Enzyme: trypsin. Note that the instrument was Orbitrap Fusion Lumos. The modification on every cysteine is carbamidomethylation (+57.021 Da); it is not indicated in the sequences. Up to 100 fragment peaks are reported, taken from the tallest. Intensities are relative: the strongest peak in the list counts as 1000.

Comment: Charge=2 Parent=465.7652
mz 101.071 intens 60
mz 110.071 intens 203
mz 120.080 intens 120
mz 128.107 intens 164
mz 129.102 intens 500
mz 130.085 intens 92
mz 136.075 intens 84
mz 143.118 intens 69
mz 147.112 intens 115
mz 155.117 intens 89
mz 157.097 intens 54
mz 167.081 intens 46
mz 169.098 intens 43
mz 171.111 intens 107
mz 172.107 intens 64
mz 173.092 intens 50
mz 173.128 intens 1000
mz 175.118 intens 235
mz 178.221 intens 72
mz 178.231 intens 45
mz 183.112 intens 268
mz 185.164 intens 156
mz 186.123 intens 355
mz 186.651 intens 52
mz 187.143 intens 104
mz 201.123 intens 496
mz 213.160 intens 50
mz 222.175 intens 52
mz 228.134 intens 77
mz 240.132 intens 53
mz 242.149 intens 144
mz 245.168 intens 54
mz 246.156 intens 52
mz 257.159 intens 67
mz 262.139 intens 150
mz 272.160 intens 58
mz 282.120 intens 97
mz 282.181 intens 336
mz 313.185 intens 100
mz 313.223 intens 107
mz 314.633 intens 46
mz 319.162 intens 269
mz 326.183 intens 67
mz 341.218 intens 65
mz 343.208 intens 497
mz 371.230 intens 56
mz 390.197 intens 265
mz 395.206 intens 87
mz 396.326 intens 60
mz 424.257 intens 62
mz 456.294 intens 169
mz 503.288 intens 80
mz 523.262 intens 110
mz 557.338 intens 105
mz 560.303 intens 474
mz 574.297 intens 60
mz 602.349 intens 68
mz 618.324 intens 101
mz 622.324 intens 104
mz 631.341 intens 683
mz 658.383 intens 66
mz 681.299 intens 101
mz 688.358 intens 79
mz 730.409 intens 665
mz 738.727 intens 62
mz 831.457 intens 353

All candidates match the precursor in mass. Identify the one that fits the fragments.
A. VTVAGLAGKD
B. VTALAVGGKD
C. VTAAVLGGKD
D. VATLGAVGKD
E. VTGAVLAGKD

Answer: A, VTVAGLAGKD. Ion types: b and y; matched: 10 for A, 6 for B, 6 for C, 5 for D and 8 for E.

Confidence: firm, 99%
Assigned peaks: y2 = 262.139, y3 = 319.162, y4 = 390.197, y5 = 503.288, y6 = 560.303, y7 = 631.341, y8 = 730.409, y9 = 831.457, b2 = 201.123, b4 = 371.230, b2-H2O = 183.112, b3-H2O = 282.181, a2 = 173.128, VA-CO internal = 143.118, VA internal = 171.111, GK internal = 186.123, VAG internal = 228.134, AGL internal = 242.149, AGK internal = 257.159, TVA internal = 272.160, AGLA internal = 313.185, VAGL internal = 341.218